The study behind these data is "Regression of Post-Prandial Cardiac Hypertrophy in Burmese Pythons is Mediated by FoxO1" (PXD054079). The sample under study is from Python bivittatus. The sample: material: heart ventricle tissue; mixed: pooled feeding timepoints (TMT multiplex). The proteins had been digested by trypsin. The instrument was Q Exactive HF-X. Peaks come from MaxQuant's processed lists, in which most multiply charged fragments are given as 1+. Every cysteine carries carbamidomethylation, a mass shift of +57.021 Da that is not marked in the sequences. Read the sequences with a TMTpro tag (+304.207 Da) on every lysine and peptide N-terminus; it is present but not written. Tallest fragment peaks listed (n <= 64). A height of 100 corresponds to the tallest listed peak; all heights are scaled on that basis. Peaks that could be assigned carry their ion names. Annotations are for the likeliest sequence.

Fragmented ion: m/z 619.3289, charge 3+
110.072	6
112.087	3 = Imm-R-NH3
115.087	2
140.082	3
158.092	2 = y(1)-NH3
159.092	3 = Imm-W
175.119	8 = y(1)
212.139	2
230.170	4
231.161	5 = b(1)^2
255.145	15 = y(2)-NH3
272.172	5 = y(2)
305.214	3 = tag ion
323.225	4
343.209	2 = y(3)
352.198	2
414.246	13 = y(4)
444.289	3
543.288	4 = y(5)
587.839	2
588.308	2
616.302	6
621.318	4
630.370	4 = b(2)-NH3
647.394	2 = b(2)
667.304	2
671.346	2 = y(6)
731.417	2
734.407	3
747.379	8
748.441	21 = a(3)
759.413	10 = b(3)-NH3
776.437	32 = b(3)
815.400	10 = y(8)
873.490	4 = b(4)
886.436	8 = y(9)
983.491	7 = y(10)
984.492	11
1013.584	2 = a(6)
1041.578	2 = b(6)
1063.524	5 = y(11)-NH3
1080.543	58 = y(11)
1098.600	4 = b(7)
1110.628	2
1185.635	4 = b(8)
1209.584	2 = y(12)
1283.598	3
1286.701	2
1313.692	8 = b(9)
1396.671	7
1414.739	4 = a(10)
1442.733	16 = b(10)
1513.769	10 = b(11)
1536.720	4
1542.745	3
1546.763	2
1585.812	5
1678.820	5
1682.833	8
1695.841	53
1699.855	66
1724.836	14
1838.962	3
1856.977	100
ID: RWEPPAGSQEAAPR, 0.99
Molecular formula: C75[13C]7H127N23[15N]2O24; Mass error: -0.7 ppm; Taxon: Python bivittatus; Measured neutral mass: 1854.965 Da; Residues the ladder does not order: none